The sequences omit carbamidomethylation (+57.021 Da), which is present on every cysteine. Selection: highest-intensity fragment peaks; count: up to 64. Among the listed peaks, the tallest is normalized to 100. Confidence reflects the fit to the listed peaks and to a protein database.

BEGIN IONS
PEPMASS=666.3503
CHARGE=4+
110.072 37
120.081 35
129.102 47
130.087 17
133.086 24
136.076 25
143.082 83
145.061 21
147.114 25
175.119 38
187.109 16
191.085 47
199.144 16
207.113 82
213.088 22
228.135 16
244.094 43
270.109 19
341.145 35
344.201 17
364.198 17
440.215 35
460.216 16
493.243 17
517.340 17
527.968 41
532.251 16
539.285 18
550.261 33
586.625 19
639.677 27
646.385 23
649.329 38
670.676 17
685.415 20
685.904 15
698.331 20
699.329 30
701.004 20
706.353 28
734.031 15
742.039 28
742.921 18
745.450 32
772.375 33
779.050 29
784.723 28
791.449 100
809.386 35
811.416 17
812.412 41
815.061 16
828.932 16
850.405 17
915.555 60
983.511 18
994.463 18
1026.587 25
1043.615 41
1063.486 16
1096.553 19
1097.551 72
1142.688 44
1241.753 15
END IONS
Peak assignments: 147.114 is y1 | 517.340 is y4 | 646.385 is y5 | 745.450 is y6 | 915.555 is y8 | 1043.615 is y9 | 1142.688 is y10 | 1241.753 is y11 | 685.415 is y13^2 | 742.921 is y14^2 | 791.449 is y15^2 | 527.968 is y15^3 | 364.198 is b3 | 493.243 is b4 | 550.261 is b5 | 649.329 is b6 | 706.353 is b7 | 850.405 is b9 | 994.463 is b11 | 129.102 is y1-H2O | 130.087 is y1-NH3 | 1026.587 is y9-NH3 | 532.251 is b5-H2O | 460.216 is b10-H2O^2 | 1063.486 is b12-H2O | 199.144 is a2 | 228.135 is int GAV | 244.094 is int DGA | 270.109 is int PDG | 341.145 is int PDGA | 440.215 is int PDGAV | 539.285 is int PDGAVV | 110.072 is Imm-H
Proposed peptide: [Acetyl]-ALHEGVGSGSGSPDGAVVQGLVEKLEK - 0.80
Precursor neutral mass: 2661.372 Da

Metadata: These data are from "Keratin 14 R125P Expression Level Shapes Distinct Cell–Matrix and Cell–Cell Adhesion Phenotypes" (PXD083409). In terms of species, the sample is from Homo sapiens. Proteins were cut into peptides with trypsin. Acquired on Q Exactive HF.